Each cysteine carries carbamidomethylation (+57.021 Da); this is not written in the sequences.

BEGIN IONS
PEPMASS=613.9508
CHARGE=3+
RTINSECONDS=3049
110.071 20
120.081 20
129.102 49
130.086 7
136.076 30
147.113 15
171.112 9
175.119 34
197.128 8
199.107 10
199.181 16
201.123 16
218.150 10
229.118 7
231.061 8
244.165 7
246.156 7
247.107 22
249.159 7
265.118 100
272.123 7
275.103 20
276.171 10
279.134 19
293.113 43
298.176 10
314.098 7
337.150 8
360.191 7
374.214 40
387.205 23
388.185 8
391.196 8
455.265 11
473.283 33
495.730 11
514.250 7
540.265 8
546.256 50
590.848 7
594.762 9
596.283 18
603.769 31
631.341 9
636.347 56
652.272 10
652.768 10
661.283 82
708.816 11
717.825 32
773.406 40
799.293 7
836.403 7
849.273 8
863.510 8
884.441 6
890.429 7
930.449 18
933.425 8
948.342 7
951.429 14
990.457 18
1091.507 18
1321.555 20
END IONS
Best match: EYILN(deam)DTGCHYVGAAR
Probability correct: 0.99
Next best: nothing close
Mods: deamidation on N5
Calculated monoisotopic mass: 1838.8257 Da
Mass error: +2.6 ppm
Share of listed intensity explained: 67%
Cleavages seen: 12 of 15
Protein: Protein-glutamine gamma-glutamyltransferase 4 (TGM4, P49221)
Taxon: Homo sapiens
Assignments:
ion	m/z
imm(H)	110.071
imm(Y)	136.076
y1	175.119
LN(deam)-CO internal	201.123
LN(deam) internal	229.118
N(deam)D internal	231.061
y2	246.156
a2	265.118
b2-H2O	275.103
b2	293.113
y4	374.214
y7^2	387.205
b3-H2O	388.185
YVGA internal	391.196
y5	473.283
y9^2	495.730
y10^2	546.256
y11-H2O^2	594.762
y11^2	603.769
y6	636.347
y12-H2O^2	652.272
y12-NH3^2	652.768
y12^2	661.283
y13-H2O^2	708.816
y13^2	717.825
y7	773.406
y9	990.457
y10	1091.507
y12	1321.555

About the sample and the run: In terms of species, the sample is from Homo sapiens. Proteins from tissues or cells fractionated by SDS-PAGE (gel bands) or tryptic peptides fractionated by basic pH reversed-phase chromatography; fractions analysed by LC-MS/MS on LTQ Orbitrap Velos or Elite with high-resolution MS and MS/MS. Sample conditions: clinical group: histologically normal; time: adult; material: prostate; extract: basic reversed-phase peptide fractionation; method: basic reversed-phase fractionation, LTQ Orbitrap Elite; fraction: 01. Digestion of the proteins employed trypsin. Acquired with HCD fragmentation.